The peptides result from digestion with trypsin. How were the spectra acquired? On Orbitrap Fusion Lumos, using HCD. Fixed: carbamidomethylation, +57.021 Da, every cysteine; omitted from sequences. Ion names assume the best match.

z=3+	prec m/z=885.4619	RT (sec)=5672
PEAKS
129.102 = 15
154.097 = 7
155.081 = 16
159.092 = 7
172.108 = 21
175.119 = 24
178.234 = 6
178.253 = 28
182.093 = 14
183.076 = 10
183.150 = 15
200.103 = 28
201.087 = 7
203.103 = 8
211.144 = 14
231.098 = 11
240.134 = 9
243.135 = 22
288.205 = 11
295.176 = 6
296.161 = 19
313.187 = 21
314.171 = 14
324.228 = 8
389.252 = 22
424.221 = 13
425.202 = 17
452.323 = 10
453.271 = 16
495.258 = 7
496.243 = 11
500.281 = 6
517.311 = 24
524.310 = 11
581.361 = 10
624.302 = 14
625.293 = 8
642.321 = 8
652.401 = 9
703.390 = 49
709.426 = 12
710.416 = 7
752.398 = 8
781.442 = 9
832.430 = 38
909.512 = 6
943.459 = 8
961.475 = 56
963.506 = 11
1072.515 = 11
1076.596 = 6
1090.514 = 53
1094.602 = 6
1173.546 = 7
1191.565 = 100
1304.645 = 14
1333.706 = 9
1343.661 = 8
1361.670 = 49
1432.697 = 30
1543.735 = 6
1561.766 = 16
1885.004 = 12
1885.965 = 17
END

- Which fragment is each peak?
  - immonium W, 159.092
- a2, 172.108
- y1, 175.119
- b2-H2O, 182.093
- b2-NH3, 183.076
- internal PL-CO, 183.150
- b2, 200.103
- internal EA, 201.087
- internal TE-CO, 203.103
- internal PL, 211.144
- internal TE, 231.098
- internal LE, 243.135
- y2, 288.205
- b3-H2O, 295.176
- b3-NH3, 296.161
- b3, 313.187
- internal ALE, 314.171
- internal PLL, 324.228
- y3, 389.252
- b4-H2O, 424.221
- b4-NH3, 425.202
- internal KPLL, 452.323
- internal PLLE, 453.271
- b5-H2O, 495.258
- b5-NH3, 496.243
- y4-NH3, 500.281
- y4, 517.311
- internal PLLEA, 524.310
- b6-H2O, 624.302
- y5, 703.390
- b7-H2O, 752.398
- y6, 832.430
- y7-H2O, 943.459
- y7, 961.475
- y8-H2O, 1072.515
- b10-NH3, 1076.596
- y8, 1090.514
- y9-H2O, 1173.546
- y9, 1191.565
- y10, 1304.645
- b13-NH3, 1333.706
- y11-H2O, 1343.661
- y11, 1361.670
- y12, 1432.697
- y13-H2O, 1543.735

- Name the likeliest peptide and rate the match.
  QALEAEKPLLEAGLTEEEWQTLR
Certainty: high, 99%